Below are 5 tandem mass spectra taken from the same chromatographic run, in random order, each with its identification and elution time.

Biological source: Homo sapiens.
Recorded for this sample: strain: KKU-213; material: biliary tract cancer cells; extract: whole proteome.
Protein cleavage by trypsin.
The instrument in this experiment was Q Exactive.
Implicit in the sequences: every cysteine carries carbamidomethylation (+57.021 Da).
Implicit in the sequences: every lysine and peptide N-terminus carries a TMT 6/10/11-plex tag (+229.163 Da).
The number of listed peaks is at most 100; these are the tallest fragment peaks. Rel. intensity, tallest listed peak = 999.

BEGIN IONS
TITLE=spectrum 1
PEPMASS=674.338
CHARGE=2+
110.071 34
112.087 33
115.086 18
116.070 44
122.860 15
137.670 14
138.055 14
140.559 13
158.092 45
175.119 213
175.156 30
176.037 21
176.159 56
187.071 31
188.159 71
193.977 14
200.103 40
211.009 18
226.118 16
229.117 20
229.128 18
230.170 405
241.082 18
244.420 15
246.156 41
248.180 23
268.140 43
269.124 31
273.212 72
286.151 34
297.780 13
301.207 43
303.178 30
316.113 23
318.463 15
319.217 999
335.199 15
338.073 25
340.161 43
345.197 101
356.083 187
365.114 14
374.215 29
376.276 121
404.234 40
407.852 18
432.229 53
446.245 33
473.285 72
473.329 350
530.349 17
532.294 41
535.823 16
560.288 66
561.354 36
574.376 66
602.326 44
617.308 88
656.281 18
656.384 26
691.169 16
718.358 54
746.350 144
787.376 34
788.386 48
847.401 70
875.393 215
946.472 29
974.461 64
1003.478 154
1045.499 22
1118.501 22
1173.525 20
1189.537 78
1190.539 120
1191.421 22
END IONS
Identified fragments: 112.087 R-NH3 immonium | 158.092 y1-NH3 | 175.119 y1 | 230.170 cleaved tag | 286.151 y2-NH3 | 303.178 y2 | 316.113 internal GEE | 345.197 b1 | 374.215 y3 | 404.234 a2 | 432.229 b2 | 473.285 y4 | 532.294 a3 | 560.288 b3 | 602.326 y5 | 617.308 b4 | 718.358 a5 | 746.350 b5 | 788.386 y7 | 847.401 a6 | 875.393 b6 | 946.472 a7 | 974.461 b7 | 1003.478 y9 | 1045.499 b8
Plausible peptides:
#1 N(deam)SQGEEVAQR: 99%
RT (min): 37.8

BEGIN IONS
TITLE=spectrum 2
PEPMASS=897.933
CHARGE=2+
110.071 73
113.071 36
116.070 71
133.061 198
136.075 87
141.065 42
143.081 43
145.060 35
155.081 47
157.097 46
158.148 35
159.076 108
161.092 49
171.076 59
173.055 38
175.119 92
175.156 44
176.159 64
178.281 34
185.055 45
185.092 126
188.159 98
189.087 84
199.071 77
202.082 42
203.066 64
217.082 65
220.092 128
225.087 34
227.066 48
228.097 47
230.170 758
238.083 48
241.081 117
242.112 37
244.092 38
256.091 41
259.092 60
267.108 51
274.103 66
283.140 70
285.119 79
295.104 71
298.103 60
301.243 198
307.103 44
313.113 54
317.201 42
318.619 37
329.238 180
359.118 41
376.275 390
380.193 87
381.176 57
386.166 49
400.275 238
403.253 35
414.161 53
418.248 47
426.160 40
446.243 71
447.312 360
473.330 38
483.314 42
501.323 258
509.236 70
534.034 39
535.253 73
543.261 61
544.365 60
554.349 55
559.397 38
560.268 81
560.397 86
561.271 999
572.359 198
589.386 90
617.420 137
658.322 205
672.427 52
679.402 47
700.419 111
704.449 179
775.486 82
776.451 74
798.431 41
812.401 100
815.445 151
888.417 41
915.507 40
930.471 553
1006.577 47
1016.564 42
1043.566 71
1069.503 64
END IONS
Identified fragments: 133.061 y1 | 202.082 y2-H2O | 203.066 y2-NH3 | 220.092 y2 | 230.170 cleaved tag | 256.091 internal TGD-H2O | 274.103 internal TGD | 301.243 a1 | 329.238 b1 | 359.118 internal QDD | 400.275 b2 | 473.330 a3 | 483.314 b3-H2O | 501.323 b3 | 544.365 a4 | 554.349 b4-H2O | 572.359 b4 | 672.427 a5 | 700.419 b5 | 815.445 b6 | 930.471 b7
Plausible peptides:
#1 VATAQDDITGDGTTSN: 99%
RT (min): 69.9

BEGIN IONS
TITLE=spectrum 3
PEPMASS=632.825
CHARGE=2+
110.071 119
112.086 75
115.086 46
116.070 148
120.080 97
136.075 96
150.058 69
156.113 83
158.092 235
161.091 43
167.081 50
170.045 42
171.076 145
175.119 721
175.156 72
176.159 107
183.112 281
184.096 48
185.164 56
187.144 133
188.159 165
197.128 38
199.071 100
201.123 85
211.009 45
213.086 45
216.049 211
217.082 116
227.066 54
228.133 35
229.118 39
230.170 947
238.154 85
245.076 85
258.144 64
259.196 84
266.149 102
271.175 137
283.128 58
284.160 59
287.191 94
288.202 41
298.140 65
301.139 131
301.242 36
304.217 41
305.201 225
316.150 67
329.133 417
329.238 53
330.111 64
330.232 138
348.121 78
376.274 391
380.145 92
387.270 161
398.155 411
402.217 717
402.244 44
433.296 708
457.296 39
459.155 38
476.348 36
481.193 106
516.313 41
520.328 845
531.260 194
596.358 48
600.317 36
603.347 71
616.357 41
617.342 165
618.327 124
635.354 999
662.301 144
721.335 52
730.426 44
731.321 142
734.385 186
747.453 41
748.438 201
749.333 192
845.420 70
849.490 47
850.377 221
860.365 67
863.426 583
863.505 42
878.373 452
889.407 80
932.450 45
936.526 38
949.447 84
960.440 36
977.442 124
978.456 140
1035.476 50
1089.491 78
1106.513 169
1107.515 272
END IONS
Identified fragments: 112.086 R-NH3 immonium | 158.092 y1-NH3 | 175.119 y1 | 230.170 cleaved tag | 259.196 a1 | 271.175 y2-NH3 | 287.191 b1 | 288.202 y2 | 298.140 internal SEV-H2O | 316.150 internal SEV | 330.111 internal EMS-H2O | 348.121 internal EMS | 387.270 y3 | 402.217 b2 | 516.313 y4 | 531.260 b3 | 603.347 y5 | 662.301 b4 | 721.335 a5 | 731.321 b5-H2O | 734.385 y6 | 749.333 b5 | 845.420 y7-H2O | 850.377 a6 | 860.365 b6-H2O | 863.426 y7 | 878.373 b6 | 949.447 a7 | 960.440 y8-H2O | 977.442 b7 | 978.456 y8
Plausible peptides:
#1 GN(deam)EMSEVLR: 99%
RT (min): 78.3

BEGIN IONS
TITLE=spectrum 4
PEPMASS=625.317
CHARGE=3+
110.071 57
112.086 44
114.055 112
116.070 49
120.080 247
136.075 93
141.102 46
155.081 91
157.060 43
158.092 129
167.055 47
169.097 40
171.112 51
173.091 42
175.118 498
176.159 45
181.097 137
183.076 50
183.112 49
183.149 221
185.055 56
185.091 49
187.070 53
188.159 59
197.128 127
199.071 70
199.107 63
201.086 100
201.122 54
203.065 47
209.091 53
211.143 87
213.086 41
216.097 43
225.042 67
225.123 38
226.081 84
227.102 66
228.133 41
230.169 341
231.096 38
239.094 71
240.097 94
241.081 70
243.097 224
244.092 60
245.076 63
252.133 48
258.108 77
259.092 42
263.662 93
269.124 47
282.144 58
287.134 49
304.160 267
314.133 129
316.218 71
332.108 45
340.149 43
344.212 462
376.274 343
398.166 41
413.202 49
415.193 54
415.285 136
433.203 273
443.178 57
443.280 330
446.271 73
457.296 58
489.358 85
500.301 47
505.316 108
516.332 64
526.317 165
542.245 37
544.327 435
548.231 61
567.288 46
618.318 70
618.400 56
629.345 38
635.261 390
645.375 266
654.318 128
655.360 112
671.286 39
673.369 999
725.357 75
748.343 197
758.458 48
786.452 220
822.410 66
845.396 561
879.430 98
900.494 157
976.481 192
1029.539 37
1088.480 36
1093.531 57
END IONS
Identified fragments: 112.086 R-NH3 immonium | 158.092 y1-NH3 | 175.118 y1 | 183.112 internal VT-H2O | 183.149 internal PL-CO | 185.055 internal SN(deam)-H2O | 199.107 internal EP-CO | 201.122 internal VT | 203.065 internal SN(deam) | 209.091 internal EP-H2O | 211.143 internal PL | 213.086 internal TE-H2O | 216.097 internal NE-CO | 226.081 internal NE-H2O | 227.102 internal EP | 228.133 internal LN | 230.169 cleaved tag | 231.096 internal TE | 241.081 internal EE-H2O | 244.092 internal NE | 245.076 internal N(deam)E | 259.092 internal EE | 287.134 y2-NH3 | 304.160 y2 | 316.218 a1 | 332.108 internal SN(deam)E | 344.212 b1 | 413.202 internal PLSN(deam) | 415.193 y3-H2O | 415.285 a2 | 433.203 y3 | 443.280 b2 | 516.332 a3 | 526.317 b3-H2O | 542.245 internal PLSN(deam)E | 544.327 b3 | 548.231 y4 | 635.261 y5 | 645.375 a4 | 655.360 b4-H2O | 671.286 internal PLSN(deam)EE | 673.369 b4 | 748.343 y6 | 758.458 a5 | 786.452 b5 | 845.396 y7 | 900.494 b6 | 1029.539 b7 | 1088.480 y9
Plausible peptides:
#1 NVTELNEPLSN(deam)EER: 99%
RT (min): 82.0

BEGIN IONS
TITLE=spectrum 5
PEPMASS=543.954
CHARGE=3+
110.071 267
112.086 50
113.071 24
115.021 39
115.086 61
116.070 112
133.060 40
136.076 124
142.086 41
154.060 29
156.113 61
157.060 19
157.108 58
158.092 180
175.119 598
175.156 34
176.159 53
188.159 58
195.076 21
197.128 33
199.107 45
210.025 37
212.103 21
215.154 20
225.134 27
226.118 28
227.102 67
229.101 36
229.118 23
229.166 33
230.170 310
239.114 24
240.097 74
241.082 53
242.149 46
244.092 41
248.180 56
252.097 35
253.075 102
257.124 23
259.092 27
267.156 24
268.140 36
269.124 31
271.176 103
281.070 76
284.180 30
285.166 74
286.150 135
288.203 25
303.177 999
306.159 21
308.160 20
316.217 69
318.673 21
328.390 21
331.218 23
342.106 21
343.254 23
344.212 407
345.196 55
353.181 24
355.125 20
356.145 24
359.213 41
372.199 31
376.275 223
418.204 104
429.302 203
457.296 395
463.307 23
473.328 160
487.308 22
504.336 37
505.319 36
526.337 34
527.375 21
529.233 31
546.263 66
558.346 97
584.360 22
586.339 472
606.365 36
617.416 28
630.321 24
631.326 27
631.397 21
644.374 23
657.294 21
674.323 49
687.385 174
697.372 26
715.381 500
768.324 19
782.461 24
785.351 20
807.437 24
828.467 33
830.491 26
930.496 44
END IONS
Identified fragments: 112.086 R-NH3 immonium | 157.108 y1-H2O | 158.092 y1-NH3 | 175.119 y1 | 230.170 cleaved tag | 241.082 internal EE-H2O | 242.149 internal LQ | 244.092 internal QN(deam) | 257.124 internal QQ | 259.092 internal EE | 285.166 y2-H2O | 286.150 y2-NH3 | 303.177 y2 | 316.217 a1 | 344.212 b1 | 418.204 y3 | 429.302 a2 | 457.296 b2 | 529.233 y4-NH3 | 546.263 y4 | 558.346 a3 | 586.339 b3 | 657.294 y5-NH3 | 674.323 y5 | 687.385 a4 | 697.372 b4-H2O | 715.381 b4 | 785.351 y6-NH3 | 828.467 b5
Plausible peptides:
#1 NIEELQQQN(deam)QR: 99%
RT (min): 65.9